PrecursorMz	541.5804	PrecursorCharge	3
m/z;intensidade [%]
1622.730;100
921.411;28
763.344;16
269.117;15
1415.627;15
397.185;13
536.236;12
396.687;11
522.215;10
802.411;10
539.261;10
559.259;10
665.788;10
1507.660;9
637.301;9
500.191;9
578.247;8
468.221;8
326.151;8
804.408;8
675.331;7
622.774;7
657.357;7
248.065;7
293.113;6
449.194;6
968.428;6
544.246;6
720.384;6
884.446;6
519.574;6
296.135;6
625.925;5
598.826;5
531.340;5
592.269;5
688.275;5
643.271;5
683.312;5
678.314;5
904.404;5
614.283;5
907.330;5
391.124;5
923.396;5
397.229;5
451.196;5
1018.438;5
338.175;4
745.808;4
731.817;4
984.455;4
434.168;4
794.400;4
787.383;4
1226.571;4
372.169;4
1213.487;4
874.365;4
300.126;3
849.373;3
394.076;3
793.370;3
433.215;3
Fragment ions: precursor = 1622.730 | y7 = 921.411 | y13 2+ = 763.344 | b4 = 397.185 | y6 2+ = 396.687 | b6 = 539.261 | y13-H2O = 1507.660 | y5-H2O = 637.301 | b5 = 468.221 | b11 2+ = 622.774 | b9 = 968.428 | y7-NH3 = 904.404 | b5-NH3 = 451.196 | y10 = 1226.571
Ranked matches: {"PGNQAAYEHFETMK": "99%"}
Molecular formula: C71H103N19O23S
Precursor error: -0.1 ppm
Share of listed intensity explained: 43%
Backbone bonds with an ion: 8 of 13
Protein match: Vinculin (VCL, P18206)
Residues: 686-699
Species: Homo sapiens
Precursor neutral mass: 1621.719 Da
Specificity: one end was not made by the enzyme
Residues the ladder does not order: G2-Q4, F10-E11, T12-K14

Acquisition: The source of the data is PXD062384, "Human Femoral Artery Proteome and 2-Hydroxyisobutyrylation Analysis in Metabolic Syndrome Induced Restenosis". The specimen is from Homo sapiens. The digest was prepared with trypsin. Instrument used: timsTOF Pro. Where isotope peaks gave a fragment's charge, it was converted to its singly charged m/z.